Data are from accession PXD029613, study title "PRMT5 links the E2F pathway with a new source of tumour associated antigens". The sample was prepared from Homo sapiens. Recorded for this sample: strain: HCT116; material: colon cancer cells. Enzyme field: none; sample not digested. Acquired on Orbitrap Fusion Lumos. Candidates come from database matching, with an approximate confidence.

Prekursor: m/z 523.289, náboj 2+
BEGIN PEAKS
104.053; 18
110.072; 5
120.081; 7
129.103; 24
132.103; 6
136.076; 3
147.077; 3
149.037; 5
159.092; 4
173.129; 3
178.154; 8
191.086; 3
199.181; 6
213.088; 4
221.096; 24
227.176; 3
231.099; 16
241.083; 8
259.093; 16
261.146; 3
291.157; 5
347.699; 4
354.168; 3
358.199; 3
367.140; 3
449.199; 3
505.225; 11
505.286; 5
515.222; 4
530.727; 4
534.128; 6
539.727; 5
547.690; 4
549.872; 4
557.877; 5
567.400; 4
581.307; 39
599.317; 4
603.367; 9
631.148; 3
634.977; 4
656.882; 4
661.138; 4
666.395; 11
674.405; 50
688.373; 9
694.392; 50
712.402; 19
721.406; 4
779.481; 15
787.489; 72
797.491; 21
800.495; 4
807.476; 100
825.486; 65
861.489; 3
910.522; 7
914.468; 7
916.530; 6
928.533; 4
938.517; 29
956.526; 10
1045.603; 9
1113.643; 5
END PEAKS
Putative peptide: EEIARLLMA (secure, 99%)
Modifications: none
Share of listed intensity explained: 72%
Backbone bonds with an ion: 8 of 8
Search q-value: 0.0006
From protein: Coiled-coil domain-containing protein 50 (CCDC50, Q8IVM0)
Protein positions: 203-211
Organism: Homo sapiens
Measured neutral mass: 1044.563 Da
Order not fixed by the main ion series: none
Fragment matches: 104.053 -> immonium M; 199.181 -> internal LL-CO; 221.096 -> y2; 227.176 -> internal LL; 231.099 -> a2; 241.083 -> b2-H2O; 259.093 -> b2; 291.157 -> b5-H2O++; 347.699 -> b6-H2O++; 354.168 -> b3-H2O; 581.307 -> b5-H2O; 599.317 -> b5; 603.367 -> y5; 674.405 -> y6; 694.392 -> b6-H2O; 712.402 -> b6; 787.489 -> y7; 797.491 -> a7; 807.476 -> b7-H2O; 825.486 -> b7; 916.530 -> y8; 928.533 -> a8; 938.517 -> b8-H2O; 956.526 -> b8